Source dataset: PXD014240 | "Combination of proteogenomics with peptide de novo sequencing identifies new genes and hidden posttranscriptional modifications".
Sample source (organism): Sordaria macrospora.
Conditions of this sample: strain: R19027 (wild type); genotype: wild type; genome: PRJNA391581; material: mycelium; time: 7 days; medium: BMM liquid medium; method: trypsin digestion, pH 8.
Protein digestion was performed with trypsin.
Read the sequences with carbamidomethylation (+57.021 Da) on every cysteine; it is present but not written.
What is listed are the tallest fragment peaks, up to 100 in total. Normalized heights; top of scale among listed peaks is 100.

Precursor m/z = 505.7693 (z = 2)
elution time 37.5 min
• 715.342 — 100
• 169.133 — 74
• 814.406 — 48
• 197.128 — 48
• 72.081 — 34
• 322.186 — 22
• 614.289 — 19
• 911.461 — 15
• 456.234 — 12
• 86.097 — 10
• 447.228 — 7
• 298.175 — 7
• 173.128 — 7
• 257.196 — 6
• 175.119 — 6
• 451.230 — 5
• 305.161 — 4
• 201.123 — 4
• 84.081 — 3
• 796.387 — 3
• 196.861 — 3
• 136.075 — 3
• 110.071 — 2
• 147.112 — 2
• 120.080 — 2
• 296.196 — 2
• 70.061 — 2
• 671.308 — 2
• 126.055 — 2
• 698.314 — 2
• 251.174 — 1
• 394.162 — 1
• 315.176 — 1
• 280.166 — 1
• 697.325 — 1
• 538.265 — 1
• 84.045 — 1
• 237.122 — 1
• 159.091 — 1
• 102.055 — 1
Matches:
#1 VPVTYEFR [0.99]
Modified residues: none; Formula: C48H71N11O13; Error: +0.8 ppm; Matched intensity: 91%; Cleavages seen: 7 of 7; Taxon: Sordaria macrospora; Neutral mass: 1009.524 Da; Residues whose order the peaks leave open: none
Fragment annotation:
y5	715.342
a2	169.133
y6	814.406
b2	197.128
imm(V)	72.081
y2	322.186
y4	614.289
y7	911.461
y7^2	456.234
y7-H2O^2	447.228
internal PVT	298.175
internal VT-CO	173.128
y1	175.119
y3	451.230
y2-NH3	305.161
internal VT	201.123
imm(Y)	136.075
imm(F)	120.080
b3	296.196
y5-NH3	698.314
internal TYE	394.162
internal PVT-H2O	280.166
y5-H2O	697.325
imm(E-H2O)	84.045
imm(E)	102.055